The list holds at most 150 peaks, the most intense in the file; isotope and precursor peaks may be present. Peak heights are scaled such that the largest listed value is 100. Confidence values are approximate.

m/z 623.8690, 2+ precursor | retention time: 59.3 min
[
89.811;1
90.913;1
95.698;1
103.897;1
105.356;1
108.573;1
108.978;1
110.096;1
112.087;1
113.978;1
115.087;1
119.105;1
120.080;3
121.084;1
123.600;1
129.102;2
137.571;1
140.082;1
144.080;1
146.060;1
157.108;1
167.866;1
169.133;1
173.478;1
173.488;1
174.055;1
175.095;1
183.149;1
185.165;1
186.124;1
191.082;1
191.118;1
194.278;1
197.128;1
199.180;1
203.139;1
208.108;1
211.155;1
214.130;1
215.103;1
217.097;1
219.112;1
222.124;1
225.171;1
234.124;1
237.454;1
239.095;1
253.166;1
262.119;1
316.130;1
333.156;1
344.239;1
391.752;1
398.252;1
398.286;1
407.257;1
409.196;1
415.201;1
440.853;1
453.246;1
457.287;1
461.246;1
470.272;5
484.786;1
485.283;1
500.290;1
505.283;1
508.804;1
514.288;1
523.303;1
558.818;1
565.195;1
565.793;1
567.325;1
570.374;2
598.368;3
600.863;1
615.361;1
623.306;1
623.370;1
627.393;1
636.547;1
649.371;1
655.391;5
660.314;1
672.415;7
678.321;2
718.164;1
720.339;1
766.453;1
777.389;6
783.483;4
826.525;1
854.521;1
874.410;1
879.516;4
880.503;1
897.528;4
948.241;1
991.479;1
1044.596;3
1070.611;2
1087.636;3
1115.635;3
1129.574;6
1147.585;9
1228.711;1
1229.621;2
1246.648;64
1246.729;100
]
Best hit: RLQSLGKNFAL, probability 90%
Modified residues: none
Elemental formula: C56H95N17O15
Theoretical neutral mass: 1245.7194 Da
Error: +3.3 ppm
Backbone bonds with an ion: 8 of 10
Protein: DNA excision repair protein ERCC-1 (ERCC1, P07992)
Location: 156-166
Residues whose order the peaks leave open: R1-Q3
Marked peaks:
mz,ion
112.087,Imm-R-NH3
120.080,Imm-F
121.084,Imm-F iso1
203.139,y2
253.166,b2-NH3
398.252,b3
457.287,a4
485.283,b4
514.288,b9-NH3(2+)
570.374,a5
598.368,b5
627.393,a6
649.371,y6
655.391,b6
766.453,b7-NH3
783.483,b7
879.516,b8-H2O
880.503,b8-NH3
897.528,b8
1044.596,b9
1087.636,a10
1115.635,b10
1246.729,precursor

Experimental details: Organism: Homo sapiens. The sample: run type: fraction series; strain: SK-N-MC expressing HLA-A*02:01; material: cells; health: Ewing sarcoma; treatment: untreated; extract: HLA class I peptides (bb7.2 immunoprecipitation); fraction: 4. Peptides analyzed as is, no protease digest. Instrument | Orbitrap Fusion.